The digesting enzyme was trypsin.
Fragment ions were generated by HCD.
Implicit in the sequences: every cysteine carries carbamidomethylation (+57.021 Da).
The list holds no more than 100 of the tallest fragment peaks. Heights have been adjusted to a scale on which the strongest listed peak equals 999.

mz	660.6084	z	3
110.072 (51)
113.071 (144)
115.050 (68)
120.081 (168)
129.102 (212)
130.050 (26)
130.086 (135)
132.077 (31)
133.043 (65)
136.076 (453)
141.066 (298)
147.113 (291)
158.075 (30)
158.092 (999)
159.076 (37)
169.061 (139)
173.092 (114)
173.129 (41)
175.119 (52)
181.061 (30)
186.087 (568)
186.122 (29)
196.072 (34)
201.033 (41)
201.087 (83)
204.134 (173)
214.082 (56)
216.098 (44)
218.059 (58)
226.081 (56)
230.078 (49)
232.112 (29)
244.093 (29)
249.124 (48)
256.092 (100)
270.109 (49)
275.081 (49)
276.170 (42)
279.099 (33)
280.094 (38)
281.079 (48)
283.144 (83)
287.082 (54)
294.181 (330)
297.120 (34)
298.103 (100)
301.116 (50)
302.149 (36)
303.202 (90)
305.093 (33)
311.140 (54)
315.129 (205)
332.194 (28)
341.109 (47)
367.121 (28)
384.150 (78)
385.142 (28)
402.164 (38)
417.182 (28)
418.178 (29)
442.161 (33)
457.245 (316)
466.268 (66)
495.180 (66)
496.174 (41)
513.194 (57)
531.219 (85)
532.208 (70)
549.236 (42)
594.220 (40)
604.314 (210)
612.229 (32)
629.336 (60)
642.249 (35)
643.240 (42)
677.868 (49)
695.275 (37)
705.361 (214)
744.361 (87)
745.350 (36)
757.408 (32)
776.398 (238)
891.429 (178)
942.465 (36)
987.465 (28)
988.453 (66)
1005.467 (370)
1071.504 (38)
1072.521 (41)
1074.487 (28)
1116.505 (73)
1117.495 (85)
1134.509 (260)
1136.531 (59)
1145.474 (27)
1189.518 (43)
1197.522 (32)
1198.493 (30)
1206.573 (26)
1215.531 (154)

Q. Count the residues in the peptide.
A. Its length is 17 residues.

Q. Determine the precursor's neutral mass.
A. It is 1978.803 Da, since (m/z − 1.00728) × 3 gives that value.

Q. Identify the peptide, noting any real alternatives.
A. GCSLNCVDDSQDYYVGK
Conf.: 0.99

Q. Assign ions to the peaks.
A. {"y1": 147.113, "y2": 204.134, "y3": 303.202, "y4": 466.268, "y5": 629.336, "y6": 744.361, "y9": 1074.487, "y10": 1189.518, "b2": 218.059, "b3": 305.093, "b4": 418.178, "b5": 532.208, "y1-H2O": 129.102, "y1-NH3": 130.086, "b3-H2O": 287.082, "immonium C(cam)": 133.043, "immonium Y": 136.076}

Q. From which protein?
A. Prostate stem cell antigen (PSCA, O43653), residues 56 to 72.